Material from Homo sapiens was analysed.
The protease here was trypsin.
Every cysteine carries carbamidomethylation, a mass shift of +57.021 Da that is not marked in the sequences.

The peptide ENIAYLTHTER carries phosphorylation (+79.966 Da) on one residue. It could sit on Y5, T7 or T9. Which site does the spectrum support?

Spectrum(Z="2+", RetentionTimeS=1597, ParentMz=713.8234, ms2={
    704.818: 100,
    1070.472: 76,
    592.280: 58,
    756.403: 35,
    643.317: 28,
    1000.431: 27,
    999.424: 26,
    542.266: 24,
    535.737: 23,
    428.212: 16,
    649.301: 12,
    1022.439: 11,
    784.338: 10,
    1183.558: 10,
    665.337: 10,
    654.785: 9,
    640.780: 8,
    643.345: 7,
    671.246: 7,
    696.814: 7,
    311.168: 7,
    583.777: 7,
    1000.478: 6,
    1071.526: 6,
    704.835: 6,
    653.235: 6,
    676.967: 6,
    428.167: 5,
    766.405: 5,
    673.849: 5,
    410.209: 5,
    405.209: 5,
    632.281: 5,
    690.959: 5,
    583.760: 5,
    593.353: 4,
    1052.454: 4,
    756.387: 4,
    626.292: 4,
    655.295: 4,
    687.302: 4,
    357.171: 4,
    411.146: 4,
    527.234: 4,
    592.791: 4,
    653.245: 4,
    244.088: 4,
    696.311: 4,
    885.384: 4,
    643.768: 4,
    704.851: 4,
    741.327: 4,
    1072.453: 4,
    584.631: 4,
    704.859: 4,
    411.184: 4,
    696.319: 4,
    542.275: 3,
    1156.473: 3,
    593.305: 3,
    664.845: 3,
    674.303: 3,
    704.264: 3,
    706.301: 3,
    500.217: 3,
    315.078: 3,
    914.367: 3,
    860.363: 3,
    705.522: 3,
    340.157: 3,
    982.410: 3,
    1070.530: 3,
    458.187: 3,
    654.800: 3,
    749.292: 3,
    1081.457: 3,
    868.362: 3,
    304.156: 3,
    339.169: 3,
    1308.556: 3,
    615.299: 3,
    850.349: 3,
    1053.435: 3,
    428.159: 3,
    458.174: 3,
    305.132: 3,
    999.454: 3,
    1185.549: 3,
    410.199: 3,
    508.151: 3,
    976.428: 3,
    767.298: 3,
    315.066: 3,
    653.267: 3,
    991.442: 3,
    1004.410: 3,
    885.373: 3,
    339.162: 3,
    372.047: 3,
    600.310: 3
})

On the basis of y_5 at 643.317, y_6 at 756.403 and b_6 at 784.338, the site that fits is Y5, not T7. Y5 accounts for y_4 at 542.266, y_5 at 643.317 and y_6 at 756.403, which T9 cannot do. Y5 bears the modification, and the peptide is ENIAY(ph)LTHTER.

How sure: 99%
Peak assignments: y_2 at 304.156 | y_3 at 405.209 | y_4 at 542.266 | y_5 at 643.317 | y_6 at 756.403 | y_7 at 999.424 | y_7^2+ at 500.217 | y_8 at 1070.472 | y_8^2+ at 535.737 | y_9 at 1183.558 | y_9^2+ at 592.280 | y_10^2+ at 649.301 | b_2 at 244.088 | b_3 at 357.171 | b_4 at 428.212 | b_5 at 671.246 | b_6 at 784.338 | b_7 at 885.373 | b_8 at 1022.439 | y_5-NH3 at 626.292 | y_7-NH3 at 982.410 | y_8-H2O at 1052.454 | y_8-NH3 at 1053.435 | y_8-NH3^2+ at 527.234 | y_9-NH3^2+ at 583.760 | y_10-NH3^2+ at 640.780 | b_3-H2O at 339.169 | b_4-H2O at 410.199 | b_4-NH3 at 411.184 | b_5-H2O at 653.235 | b_6-NH3 at 767.298 | b_7-NH3 at 868.362 | b_8-H2O at 1004.410 | parent-H3PO4^2+ at 664.845 | parent-H2O^2+ at 704.818 | IAY(ph) internal at 428.159 | y_7 13C at 1000.431